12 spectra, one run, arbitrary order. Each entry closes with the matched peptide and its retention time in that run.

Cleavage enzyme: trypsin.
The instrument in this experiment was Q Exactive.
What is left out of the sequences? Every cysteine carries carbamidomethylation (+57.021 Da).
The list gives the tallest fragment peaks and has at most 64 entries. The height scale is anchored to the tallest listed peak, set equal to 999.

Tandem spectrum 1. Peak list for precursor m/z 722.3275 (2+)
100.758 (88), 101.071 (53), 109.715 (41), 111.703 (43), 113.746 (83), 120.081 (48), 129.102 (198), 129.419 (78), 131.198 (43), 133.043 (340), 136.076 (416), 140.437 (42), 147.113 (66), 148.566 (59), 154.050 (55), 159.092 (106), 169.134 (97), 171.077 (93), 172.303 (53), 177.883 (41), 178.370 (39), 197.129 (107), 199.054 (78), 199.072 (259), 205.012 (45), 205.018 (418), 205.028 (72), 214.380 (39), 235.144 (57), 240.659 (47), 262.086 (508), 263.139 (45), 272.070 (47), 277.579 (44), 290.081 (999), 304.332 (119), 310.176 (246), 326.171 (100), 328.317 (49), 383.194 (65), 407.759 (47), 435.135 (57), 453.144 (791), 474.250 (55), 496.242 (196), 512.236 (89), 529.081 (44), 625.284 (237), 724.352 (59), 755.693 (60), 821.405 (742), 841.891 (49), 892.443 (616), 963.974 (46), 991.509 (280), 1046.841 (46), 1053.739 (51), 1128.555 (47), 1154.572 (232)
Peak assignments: 129.102 [y1-18]; 133.043 [a1]; 136.076 [immonium Y]; 147.113 [y1]; 169.134 [internal PV-28]; 197.129 [internal PV]; 235.144 [internal YV-28]; 262.086 [a2]; 263.139 [internal YV]; 272.070 [b2-18]; 290.081 [b2]; 310.176 [y2]; 326.171 [internal PVE]; 383.194 [internal PVEG]; 435.135 [b3-18]; 453.144 [b3]; 496.242 [y4]; 512.236 [internal PVEGE]; 625.284 [y5]; 724.352 [y6]; 821.405 [y7]; 892.443 [y8]; 991.509 [y9]; 1154.572 [y10]
Peptide: CEYVAPVEGEYK
Estimated probability: 99%
Recorded at 50.6 min

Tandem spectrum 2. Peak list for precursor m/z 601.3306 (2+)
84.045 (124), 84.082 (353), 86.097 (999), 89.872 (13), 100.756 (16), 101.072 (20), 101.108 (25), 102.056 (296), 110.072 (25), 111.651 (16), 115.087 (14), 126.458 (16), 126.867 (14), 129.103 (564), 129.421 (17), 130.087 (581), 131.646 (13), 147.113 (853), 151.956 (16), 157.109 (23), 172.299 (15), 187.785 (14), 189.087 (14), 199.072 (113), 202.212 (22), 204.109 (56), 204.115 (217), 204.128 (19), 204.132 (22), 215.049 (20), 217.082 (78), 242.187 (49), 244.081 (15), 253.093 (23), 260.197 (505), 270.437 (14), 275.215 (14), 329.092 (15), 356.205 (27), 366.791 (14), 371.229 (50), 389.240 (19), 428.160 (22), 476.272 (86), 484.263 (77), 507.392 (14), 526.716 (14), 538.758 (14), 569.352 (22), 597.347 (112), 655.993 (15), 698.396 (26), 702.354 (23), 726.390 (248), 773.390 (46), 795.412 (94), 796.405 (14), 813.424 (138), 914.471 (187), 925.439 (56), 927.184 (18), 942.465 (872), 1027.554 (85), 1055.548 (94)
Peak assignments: 84.045 [immonium E-18]; 84.082 [immonium K-17]; 86.097 [immonium L/I]; 101.072 [immonium Q]; 101.108 [immonium K]; 102.056 [immonium E]; 129.103 [y1-18]; 130.087 [y1-17]; 147.113 [y1]; 189.087 [internal ES-28]; 199.072 [internal ES-18]; 217.082 [internal ES]; 242.187 [y2-18]; 260.197 [y2]; 356.205 [b3]; 371.229 [y3-18]; 389.240 [y3]; 476.272 [y4]; 484.263 [b4]; 569.352 [a5]; 597.347 [b5]; 698.396 [a6]; 726.390 [b6]; 795.412 [b7-18]; 813.424 [b7]; 914.471 [a8]; 925.439 [b8-17]; 942.465 [b8]; 1027.554 [a9]; 1055.548 [b9]
Peptide: RAQQLESEIK
Estimated probability: 99%
Recorded at 33.0 min

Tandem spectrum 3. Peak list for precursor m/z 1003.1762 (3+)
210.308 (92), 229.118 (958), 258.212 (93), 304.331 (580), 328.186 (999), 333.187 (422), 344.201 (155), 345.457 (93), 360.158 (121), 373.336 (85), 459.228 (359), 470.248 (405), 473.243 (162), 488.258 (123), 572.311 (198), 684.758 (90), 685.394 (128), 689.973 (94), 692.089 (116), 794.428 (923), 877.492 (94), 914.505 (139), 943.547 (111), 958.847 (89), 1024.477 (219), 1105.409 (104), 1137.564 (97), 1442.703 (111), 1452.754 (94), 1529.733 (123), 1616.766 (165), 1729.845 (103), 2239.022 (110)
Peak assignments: 229.118 [b2]; 328.186 [b3]; 333.187 [y3]; 344.201 [internal LVM]; 459.228 [b4]; 470.248 [y4]; 572.311 [b5]; 685.394 [b6]; 794.428 [y7]; 1024.477 [y9]; 1137.564 [y10]; 1442.703 [y13]; 1529.733 [y14]; 1616.766 [y15]; 1729.845 [y16]
Peptide: DLVMLLYETSLLSSGFTLDDPQVHASR
Estimated probability: 99%
Recorded at 123.6 min

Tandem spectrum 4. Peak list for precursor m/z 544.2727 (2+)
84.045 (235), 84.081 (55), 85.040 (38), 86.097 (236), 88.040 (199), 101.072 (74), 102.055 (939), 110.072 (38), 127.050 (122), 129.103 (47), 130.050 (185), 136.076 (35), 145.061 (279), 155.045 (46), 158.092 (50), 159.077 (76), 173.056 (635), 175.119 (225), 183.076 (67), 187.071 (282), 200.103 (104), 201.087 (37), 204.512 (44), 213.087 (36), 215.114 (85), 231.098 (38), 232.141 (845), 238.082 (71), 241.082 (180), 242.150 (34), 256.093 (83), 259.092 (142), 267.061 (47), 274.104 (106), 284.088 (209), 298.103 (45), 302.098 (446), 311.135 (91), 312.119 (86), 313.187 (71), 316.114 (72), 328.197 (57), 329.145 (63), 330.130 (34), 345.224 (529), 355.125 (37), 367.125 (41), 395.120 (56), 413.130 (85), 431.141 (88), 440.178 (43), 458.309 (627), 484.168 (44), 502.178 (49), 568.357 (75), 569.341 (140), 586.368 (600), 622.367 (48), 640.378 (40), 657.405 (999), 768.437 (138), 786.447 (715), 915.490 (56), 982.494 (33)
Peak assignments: 84.045 [immonium E-18]; 86.097 [immonium L/I]; 88.040 [a1]; 101.072 [immonium Q]; 102.055 [immonium E]; 145.061 [a2]; 155.045 [b2-18]; 158.092 [y1-17]; 159.077 [internal GE-28]; 173.056 [b2]; 175.119 [y1]; 183.076 [internal EA-18]; 187.071 [internal GE]; 200.103 [internal AQ]; 201.087 [internal EA]; 215.114 [y2-17]; 231.098 [internal EE-28]; 232.141 [y2]; 241.082 [internal EE-18]; 242.150 [internal QL]; 259.092 [internal EE]; 274.104 [a3]; 284.088 [b3-18]; 298.103 [internal GEE-18]; 302.098 [b3]; 311.135 [internal EAQ-18]; 312.119 [internal EEA-18]; 313.187 [internal AQL]; 316.114 [internal GEE]; 328.197 [y3-17]; 329.145 [internal EAQ]; 330.130 [internal EEA]; 345.224 [y3]; 413.130 [b4-18]; 431.141 [b4]; 458.309 [y4]; 484.168 [b5-18]; 502.178 [b5]; 569.341 [y5-17]; 586.368 [y5]; 640.378 [y6-17]; 657.405 [y6]; 768.437 [y7-18]; 786.447 [y7]; 915.490 [y8]
Peptide: DGEEAQLLGR
Estimated probability: 99%
Recorded at 49.2 min

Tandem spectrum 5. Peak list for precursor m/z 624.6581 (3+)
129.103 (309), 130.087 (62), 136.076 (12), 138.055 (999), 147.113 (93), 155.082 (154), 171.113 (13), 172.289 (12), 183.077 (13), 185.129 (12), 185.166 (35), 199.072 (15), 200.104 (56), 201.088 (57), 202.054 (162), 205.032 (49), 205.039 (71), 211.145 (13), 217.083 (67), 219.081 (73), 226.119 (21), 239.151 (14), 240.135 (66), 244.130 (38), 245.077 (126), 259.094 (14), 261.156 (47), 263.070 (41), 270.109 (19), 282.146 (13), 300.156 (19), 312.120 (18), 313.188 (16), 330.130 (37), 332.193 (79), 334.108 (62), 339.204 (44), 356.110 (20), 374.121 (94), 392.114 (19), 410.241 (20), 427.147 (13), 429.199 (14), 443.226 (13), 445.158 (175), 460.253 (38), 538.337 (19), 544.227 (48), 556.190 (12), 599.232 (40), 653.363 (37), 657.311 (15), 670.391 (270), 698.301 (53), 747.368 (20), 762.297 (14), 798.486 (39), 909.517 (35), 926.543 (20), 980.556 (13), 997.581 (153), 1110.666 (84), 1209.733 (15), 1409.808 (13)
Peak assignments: 129.103 [y1-18]; 130.087 [y1-17]; 147.113 [y1]; 155.082 [b2-64]; 219.081 [b2]; 244.130 [y2-17]; 261.156 [y2]; 270.109 [b3-64]; 282.146 [internal EAV-18]; 300.156 [internal EAV]; 312.120 [internal EEA-18]; 313.188 [internal IAQ]; 330.130 [internal EEA]; 332.193 [y3]; 334.108 [b3]; 339.204 [internal PLQ]; 356.110 [internal DEE-18]; 374.121 [internal DEE]; 392.114 [internal M(+15.99)DE]; 410.241 [internal PLQA]; 429.199 [internal EEAV]; 443.226 [y4-17]; 445.158 [internal DEEA]; 460.253 [y4]; 599.232 [b6-64]; 653.363 [y6-17]; 670.391 [y6]; 698.301 [b7-64]; 762.297 [b7]; 798.486 [y7]; 909.517 [y8-17]; 926.543 [y8]; 980.556 [y9-17]; 997.581 [y9]; 1110.666 [y10]; 1209.733 [y11]; 1409.808 [y13]
Peptide: AM(+15.99)DEEAVIAQKPLQANK
Estimated probability: 99%
Recorded at 46.0 min

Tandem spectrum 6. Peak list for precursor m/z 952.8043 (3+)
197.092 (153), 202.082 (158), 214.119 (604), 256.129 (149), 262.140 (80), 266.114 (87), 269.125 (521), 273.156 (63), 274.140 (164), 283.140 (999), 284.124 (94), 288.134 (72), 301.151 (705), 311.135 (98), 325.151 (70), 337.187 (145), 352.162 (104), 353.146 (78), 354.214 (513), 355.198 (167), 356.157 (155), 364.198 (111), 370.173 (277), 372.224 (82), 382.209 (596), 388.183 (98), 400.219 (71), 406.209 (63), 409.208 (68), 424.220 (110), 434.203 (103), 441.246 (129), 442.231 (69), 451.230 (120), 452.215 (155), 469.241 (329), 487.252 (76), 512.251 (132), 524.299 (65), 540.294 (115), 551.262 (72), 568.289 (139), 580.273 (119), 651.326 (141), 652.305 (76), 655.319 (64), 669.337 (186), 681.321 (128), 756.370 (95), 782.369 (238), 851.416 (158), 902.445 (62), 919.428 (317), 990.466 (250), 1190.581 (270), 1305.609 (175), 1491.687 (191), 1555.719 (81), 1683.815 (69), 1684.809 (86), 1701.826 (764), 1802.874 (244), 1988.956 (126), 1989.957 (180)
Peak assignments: 197.092 [b2-17]; 202.082 [internal NS]; 214.119 [b2]; 256.129 [internal SVS-18]; 262.140 [y2]; 269.125 [internal PGN]; 273.156 [a3]; 274.140 [internal SVS]; 283.140 [b3-18]; 284.124 [b3-17]; 288.134 [internal WT]; 301.151 [b3]; 356.157 [internal SPGN]; 372.224 [a4]; 382.209 [b4-18]; 388.183 [internal NSVS]; 400.219 [b4]; 409.208 [y3]; 469.241 [b5-18]; 487.252 [b5]; 512.251 [internal PLWD]; 568.289 [internal PGNIW]; 580.273 [y5]; 669.337 [internal PGNIWT]; 681.321 [y6]; 782.369 [y7]; 851.416 [y15^2]; 919.428 [y8]; 990.466 [y9]; 1190.581 [y11]; 1305.609 [y12]; 1491.687 [y13]; 1683.815 [y15-18]; 1684.809 [y15-17]; 1701.826 [y15]; 1802.874 [y16]; 1988.956 [y17]; 1989.957 [y17 13C]
Peptide: VNSVSPGNIWTPLWDSLAHTTGNFDK
Estimated probability: 99%
Recorded at 107.2 min

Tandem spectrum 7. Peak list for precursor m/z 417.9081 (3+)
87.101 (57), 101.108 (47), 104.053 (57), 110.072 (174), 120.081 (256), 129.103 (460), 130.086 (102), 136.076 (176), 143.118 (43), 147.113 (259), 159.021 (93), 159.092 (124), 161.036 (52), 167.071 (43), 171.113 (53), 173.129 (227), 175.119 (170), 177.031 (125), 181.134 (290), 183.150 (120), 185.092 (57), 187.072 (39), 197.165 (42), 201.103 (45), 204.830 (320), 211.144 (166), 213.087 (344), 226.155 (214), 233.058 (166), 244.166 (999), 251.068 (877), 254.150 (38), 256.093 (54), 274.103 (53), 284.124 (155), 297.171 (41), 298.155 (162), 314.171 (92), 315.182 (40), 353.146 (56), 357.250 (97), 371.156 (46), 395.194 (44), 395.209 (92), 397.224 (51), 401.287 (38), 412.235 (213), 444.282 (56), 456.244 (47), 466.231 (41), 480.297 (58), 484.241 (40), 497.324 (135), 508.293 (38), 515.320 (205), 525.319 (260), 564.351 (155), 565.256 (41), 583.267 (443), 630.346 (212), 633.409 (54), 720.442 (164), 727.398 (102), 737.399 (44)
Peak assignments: 101.108 [a1]; 129.103 [y1-18]; 130.086 [y1-17]; 147.113 [y1]; 159.092 [immonium W]; 226.155 [y2-18]; 244.166 [y2]; 256.093 [internal DAS-18]; 274.103 [internal DAS]; 284.124 [internal PDA]; 297.171 [b2-18]; 298.155 [b2-17]; 315.182 [b2]; 357.250 [y3]; 371.156 [internal PDAS]; 395.209 [b3-17]; 397.224 [internal WPL]; 412.235 [b3]; 444.282 [y4]; 484.241 [internal PDASL]; 497.324 [a4]; 508.293 [b4-17]; 515.320 [y5]; 525.319 [b4]; 630.346 [y6]; 727.398 [y7]; 737.399 [b6]
Peptide: KWPLPDASLPK
Estimated probability: 99%
Recorded at 66.4 min

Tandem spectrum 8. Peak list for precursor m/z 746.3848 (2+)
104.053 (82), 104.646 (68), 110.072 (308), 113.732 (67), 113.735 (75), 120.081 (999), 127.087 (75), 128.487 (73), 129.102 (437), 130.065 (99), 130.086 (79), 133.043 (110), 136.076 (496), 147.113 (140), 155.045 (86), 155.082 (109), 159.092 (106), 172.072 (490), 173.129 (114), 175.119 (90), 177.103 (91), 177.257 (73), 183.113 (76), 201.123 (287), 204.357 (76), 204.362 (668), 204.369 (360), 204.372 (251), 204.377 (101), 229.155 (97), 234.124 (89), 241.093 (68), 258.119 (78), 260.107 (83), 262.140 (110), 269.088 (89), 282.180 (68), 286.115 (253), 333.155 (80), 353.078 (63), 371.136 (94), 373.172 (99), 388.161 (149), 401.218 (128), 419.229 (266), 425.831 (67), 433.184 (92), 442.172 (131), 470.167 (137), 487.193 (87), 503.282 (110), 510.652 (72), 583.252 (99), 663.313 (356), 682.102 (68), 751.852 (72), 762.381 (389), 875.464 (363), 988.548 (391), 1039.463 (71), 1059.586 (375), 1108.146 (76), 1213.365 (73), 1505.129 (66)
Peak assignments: 120.081 [immonium F]; 129.102 [y1-18]; 130.086 [y1-17]; 133.043 [immonium C(cam)]; 147.113 [y1]; 155.045 [b2-17]; 172.072 [b2]; 258.119 [a3]; 260.107 [internal VC]; 262.140 [y2]; 269.088 [b3-17]; 286.115 [b3]; 333.155 [internal NFA]; 373.172 [y3-17]; 433.184 [b4]; 487.193 [b5-17]; 503.282 [y4]; 663.313 [y5]; 762.381 [y6]; 875.464 [y7]; 988.548 [y8]; 1059.586 [y9]
Peptide: GNNFALLVCLQDK
Estimated probability: 99%
Recorded at 83.1 min

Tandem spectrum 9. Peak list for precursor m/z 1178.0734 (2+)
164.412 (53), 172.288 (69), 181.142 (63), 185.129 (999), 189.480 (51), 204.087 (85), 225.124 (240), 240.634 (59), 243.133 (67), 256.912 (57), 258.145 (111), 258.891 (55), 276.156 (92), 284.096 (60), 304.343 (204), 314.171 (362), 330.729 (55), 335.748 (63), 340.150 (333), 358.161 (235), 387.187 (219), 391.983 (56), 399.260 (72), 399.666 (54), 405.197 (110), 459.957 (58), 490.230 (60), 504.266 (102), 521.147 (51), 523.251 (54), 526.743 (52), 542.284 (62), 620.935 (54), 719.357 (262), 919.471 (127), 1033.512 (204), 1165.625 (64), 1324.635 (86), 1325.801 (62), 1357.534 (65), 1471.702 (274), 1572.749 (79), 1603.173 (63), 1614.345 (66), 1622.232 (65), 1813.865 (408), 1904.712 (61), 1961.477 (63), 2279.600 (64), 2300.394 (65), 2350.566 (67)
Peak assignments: 185.129 [b2]; 225.124 [internal LE-18]; 243.133 [internal LE]; 258.145 [y2-18]; 276.156 [y2]; 314.171 [b3]; 340.150 [internal ELD-18]; 358.161 [internal ELD]; 387.187 [y3-18]; 405.197 [y3]; 490.230 [internal PGSTF]; 504.266 [y4]; 542.284 [b5]; 719.357 [y6]; 919.471 [y8]; 1033.512 [y9]; 1324.635 [y11]; 1471.702 [y12]; 1572.749 [y13]; 1813.865 [y16]
Peptide: ALELDPGSTFYQNSLSQVEEK
Estimated probability: 99%
Recorded at 82.0 min

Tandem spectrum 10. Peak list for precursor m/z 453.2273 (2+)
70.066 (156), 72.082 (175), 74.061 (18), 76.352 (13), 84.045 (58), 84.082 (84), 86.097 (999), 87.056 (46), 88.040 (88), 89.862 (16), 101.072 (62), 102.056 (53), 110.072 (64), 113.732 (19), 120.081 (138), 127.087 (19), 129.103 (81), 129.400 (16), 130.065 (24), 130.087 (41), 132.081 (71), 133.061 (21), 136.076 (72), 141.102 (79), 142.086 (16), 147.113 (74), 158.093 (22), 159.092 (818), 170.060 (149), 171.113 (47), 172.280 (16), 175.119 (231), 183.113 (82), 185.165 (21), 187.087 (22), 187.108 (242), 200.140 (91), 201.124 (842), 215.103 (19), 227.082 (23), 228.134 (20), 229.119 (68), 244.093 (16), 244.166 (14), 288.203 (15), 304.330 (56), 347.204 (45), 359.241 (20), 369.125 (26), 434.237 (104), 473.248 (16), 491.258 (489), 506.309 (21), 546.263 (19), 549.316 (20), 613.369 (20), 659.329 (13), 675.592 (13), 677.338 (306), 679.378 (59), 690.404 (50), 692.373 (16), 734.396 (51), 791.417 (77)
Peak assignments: 74.061 [immonium T]; 86.097 [immonium L/I]; 88.040 [a1]; 158.093 [y1-17]; 159.092 [immonium W]; 175.119 [y1]; 201.124 [a2]; 229.119 [b2]; 347.204 [y3]; 434.237 [y4]; 473.248 [y5-18]; 491.258 [y5]; 659.329 [y6-18]; 677.338 [y6]
Peptide: DLWGSTAR
Estimated probability: 98%
Looks chimeric with: LGGGNFAIR/2 at m/z 452.75, with 171.113 [b2]; 228.134 [b3]; 288.203 [y2]; 359.241 [y3]; 506.309 [y4]; 734.396 [y7]; 791.417 [y8]
Recorded at 51.9 min

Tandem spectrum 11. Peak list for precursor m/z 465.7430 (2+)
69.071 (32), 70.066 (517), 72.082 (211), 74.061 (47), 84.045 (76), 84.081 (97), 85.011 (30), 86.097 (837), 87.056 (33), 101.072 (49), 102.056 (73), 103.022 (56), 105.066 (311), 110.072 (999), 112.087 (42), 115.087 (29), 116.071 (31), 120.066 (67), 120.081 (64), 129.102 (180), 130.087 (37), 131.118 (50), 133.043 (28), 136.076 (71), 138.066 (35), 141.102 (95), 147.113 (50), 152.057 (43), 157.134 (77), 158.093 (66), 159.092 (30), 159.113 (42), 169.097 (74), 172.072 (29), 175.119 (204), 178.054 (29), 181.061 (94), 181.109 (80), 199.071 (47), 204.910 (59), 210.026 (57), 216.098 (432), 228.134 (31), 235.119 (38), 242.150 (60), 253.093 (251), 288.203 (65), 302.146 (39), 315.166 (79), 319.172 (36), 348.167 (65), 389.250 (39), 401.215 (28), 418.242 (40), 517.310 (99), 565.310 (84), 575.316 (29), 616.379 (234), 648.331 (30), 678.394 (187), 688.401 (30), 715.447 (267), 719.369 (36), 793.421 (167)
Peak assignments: 72.082 [immonium V]; 86.097 [immonium L/I]; 110.072 [immonium H]; 112.087 [immonium R-17]; 120.081 [immonium F]; 158.093 [y1-17]; 175.119 [y1]; 253.093 [b2]; 302.146 [y3-17]; 319.172 [y3]; 348.167 [b3-18]; 401.215 [y4-17]; 418.242 [y4]; 565.310 [y5]; 678.394 [y6]; 793.421 [y7]
Peptide: HDLFVGSR
Estimated probability: 99%
Recorded at 38.8 min

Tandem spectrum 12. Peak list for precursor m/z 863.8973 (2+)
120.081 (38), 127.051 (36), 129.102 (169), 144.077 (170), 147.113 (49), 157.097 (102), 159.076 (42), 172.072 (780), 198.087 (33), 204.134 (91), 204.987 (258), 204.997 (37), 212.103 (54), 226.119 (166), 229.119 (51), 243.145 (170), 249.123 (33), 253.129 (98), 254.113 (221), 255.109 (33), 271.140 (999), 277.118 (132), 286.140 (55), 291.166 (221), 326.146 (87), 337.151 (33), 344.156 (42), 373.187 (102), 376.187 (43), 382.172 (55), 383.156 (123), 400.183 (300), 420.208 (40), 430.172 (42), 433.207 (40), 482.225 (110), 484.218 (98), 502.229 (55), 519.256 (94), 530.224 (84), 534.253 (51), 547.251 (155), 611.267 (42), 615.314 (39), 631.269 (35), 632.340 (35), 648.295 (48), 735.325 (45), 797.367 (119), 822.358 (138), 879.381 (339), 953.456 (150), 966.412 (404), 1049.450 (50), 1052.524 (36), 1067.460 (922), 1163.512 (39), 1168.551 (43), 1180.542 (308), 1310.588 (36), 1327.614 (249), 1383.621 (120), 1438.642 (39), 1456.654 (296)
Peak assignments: 120.081 [immonium F]; 129.102 [y1-18]; 144.077 [a2]; 147.113 [y1]; 157.097 [internal GV]; 172.072 [b2]; 204.134 [y2]; 229.119 [internal VE]; 243.145 [a3]; 249.123 [internal EF-28]; 253.129 [b3-18]; 254.113 [b3-17]; 271.140 [b3]; 277.118 [internal EF]; 286.140 [internal GVE]; 291.166 [y3]; 376.187 [internal VEF]; 382.172 [b4-18]; 383.156 [b4-17]; 400.183 [b4]; 420.208 [y4]; 433.207 [internal GVEF]; 519.256 [a5]; 530.224 [b5-17]; 534.253 [y5]; 547.251 [b5]; 631.269 [y6-17]; 648.295 [y6]; 735.325 [y7]; 822.358 [y8]; 879.381 [y9]; 966.412 [y10]; 1049.450 [y11-18]; 1067.460 [y11]; 1163.512 [y12-17]; 1180.542 [y12]; 1310.588 [y13-17]; 1327.614 [y13]; 1438.642 [y14-18]; 1456.654 [y14]
Peptide: NGVEFITSGSSNNESGK
Estimated probability: 99%
Looks chimeric with: TGGGASEDVGVSVEGYDK/2 at m/z 863.89, with 159.076 [b2]; 344.156 [b5]; 482.225 [y4]; 611.267 [y5]; 797.367 [y7]; 953.456 [y9]; 1052.524 [y10]; 1383.621 [y13]
Recorded at 51.1 min